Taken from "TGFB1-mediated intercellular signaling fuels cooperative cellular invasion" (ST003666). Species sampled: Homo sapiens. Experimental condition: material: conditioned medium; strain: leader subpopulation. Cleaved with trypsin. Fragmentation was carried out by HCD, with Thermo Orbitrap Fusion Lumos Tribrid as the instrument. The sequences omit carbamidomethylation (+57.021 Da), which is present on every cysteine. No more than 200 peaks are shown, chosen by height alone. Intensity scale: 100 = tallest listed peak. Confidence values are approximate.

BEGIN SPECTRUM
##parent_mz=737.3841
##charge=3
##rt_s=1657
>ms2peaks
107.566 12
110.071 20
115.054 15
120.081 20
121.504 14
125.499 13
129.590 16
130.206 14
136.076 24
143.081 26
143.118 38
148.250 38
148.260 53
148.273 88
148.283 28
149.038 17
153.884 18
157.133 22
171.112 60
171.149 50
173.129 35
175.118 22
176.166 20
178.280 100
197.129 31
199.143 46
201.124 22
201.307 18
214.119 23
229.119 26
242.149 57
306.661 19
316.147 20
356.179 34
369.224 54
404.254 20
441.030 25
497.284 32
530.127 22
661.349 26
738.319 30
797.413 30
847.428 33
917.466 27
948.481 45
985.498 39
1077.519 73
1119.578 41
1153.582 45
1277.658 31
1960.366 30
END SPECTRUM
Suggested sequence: AAAISEVVSQTPASTTQAGAPPR
Confidence in the match: probable, 90%
PTMs: none
Error: -1.5 ppm
Explained intensity: 16%
Backbone bonds with an ion: 8 of 22
Source protein: Calpastatin (CAST, P20810)
Organism: Homo sapiens
Neutral mass: 2209.130 Da
Peaks accounted for: 175.118 is y1, 369.224 is y3, 497.284 is y5, 797.413 is y8, 985.498 is y10, 1153.582 is y12, 143.081 is b2, 214.119 is b3